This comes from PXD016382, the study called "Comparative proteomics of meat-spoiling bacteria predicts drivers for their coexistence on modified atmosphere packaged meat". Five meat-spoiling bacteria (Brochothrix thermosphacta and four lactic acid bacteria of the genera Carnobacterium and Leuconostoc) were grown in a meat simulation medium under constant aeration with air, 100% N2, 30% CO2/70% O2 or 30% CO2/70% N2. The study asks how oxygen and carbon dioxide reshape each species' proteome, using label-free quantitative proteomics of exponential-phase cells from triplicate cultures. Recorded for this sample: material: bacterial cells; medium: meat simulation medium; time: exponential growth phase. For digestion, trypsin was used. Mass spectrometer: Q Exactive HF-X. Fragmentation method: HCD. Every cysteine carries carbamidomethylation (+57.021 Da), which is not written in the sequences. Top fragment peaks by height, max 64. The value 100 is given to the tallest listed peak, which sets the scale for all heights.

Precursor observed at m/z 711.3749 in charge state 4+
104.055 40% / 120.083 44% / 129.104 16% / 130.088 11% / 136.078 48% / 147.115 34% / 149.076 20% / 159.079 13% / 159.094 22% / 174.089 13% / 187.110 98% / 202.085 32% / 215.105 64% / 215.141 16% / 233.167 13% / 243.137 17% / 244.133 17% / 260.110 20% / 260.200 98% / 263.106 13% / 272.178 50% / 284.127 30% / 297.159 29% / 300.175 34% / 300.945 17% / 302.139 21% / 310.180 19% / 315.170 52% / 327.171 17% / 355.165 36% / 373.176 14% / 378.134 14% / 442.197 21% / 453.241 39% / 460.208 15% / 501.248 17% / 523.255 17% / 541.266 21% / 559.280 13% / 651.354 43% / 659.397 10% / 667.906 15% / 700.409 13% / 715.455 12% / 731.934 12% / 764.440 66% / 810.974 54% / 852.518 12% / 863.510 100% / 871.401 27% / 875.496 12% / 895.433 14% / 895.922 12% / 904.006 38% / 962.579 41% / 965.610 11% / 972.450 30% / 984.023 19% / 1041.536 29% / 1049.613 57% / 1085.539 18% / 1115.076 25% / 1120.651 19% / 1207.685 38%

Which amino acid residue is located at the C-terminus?
Arginine (R)

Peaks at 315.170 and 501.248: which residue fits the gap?
Spacing 186.078 -> tryptophan (W), residue mass 186.079.

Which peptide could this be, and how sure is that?
NSIWLFDCGEGTQQQILHTTLKPR (prob. 0.99)

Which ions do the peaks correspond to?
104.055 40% none / 120.083 44% immonium F / 129.104 16% none / 130.088 11% none / 136.078 48% none / 147.115 34% none / 149.076 20% none / 159.079 13% none / 159.094 22% immonium W / 174.089 13% a2 / 187.110 98% none / 202.085 32% b2 / 215.105 64% none / 215.141 16% none / 233.167 13% none / 243.137 17% none / 244.133 17% none / 260.110 20% none / 260.200 98% none / 263.106 13% none / 272.178 50% y2 / 284.127 30% none / 297.159 29% b3-H2O / 300.175 34% none / 300.945 17% none / 302.139 21% none / 310.180 19% none / 315.170 52% b3 / 327.171 17% none / 355.165 36% none / 373.176 14% none / 378.134 14% none / 442.197 21% none / 453.241 39% none / 460.208 15% none / 501.248 17% b4 / 523.255 17% none / 541.266 21% none / 559.280 13% none / 651.354 43% none / 659.397 10% y11-NH3++ / 667.906 15% y11++ / 700.409 13% none / 715.455 12% y6 / 731.934 12% y12++ / 764.440 66% none / 810.974 54% y14++ / 852.518 12% y7 / 863.510 100% none / 871.401 27% none / 875.496 12% y15++ / 895.433 14% none / 895.922 12% none / 904.006 38% y16++ / 962.579 41% none / 965.610 11% y8 / 972.450 30% none / 984.023 19% y17++ / 1041.536 29% y18++ / 1049.613 57% none / 1085.539 18% none / 1115.076 25% y19++ / 1120.651 19% none / 1207.685 38% none